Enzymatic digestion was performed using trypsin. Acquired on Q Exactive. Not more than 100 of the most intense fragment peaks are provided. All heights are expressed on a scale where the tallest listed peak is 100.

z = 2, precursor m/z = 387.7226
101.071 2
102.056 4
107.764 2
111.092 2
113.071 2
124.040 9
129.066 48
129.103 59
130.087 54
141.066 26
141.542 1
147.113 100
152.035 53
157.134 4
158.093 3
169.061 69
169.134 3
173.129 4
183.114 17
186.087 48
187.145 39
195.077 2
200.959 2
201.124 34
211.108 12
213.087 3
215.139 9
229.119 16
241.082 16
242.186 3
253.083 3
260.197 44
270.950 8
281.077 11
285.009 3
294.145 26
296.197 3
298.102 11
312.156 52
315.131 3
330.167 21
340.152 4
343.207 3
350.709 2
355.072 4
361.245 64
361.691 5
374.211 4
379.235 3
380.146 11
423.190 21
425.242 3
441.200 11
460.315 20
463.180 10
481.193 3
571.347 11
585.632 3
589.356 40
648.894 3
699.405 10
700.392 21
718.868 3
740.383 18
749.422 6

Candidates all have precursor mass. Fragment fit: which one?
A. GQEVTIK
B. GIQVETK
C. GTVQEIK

A.

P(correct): 99%
Fragment annotation:
  147.113 y1
  169.061 b2-NH3
  361.245 y3
  129.103 y1-H2O
  130.087 y1-NH3
  312.156 int(EVT-H2O)
  186.087 b2
  260.197 y2
  589.356 y5
  187.145 int(TI-CO)
  201.124 int(VT)
  700.392 y6-NH3
  330.167 int(EVT)
  460.315 y4
  183.114 int(VT-H2O)
  229.119 int(EV)
  211.108 int(EV-H2O)
  571.347 y5-H2O
  298.102 b3-NH3
  699.405 y6-H2O
  215.139 int(TI)
  173.129 int(VT-CO)
  102.056 imm. E
  315.131 b3
  242.186 y2-H2O
  158.093 a2
  101.071 imm. Q